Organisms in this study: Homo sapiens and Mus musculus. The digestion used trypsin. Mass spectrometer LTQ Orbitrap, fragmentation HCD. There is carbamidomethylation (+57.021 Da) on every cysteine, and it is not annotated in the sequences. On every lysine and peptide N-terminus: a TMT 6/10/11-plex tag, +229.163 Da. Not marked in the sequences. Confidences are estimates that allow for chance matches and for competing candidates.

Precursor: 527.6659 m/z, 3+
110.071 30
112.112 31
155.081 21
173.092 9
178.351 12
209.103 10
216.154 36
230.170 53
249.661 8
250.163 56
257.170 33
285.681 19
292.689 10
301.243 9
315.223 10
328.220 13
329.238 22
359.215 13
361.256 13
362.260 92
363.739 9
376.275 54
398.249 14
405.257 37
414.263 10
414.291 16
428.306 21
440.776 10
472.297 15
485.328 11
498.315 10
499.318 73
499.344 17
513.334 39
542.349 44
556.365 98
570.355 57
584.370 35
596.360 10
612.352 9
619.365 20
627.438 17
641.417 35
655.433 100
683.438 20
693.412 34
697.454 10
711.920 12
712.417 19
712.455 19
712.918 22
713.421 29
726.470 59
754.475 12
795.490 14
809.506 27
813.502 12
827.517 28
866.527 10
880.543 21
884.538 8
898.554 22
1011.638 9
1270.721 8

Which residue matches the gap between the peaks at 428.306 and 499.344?
They sit 71.038 apart, and that matches alanine (A) (residue mass 71.037).

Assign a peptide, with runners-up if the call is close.
VVAGVATALGHK, 0.99

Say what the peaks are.
imm. H	110.071
internal-AT-H2O	155.081
internal-AT	173.092
intact tag	230.170
y2++	257.170
y3++	285.681
a1+	301.243
b1+	329.238
y1+	376.275
b2+	428.306
b3+	499.344
y2+	513.334
b4+	556.365
y3+	570.355
a5+	627.438
b5+	655.433
y4+	683.438
b6+	726.470
y5+	754.475
b7-H2O+	809.506
b7+	827.517
b8-H2O+	880.543
b8+	898.554
b9+	1011.638

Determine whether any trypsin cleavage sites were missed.
Missed sites: 0.

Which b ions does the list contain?
b1, b2, b3, b4, b5, b6, b7, b8 and b9.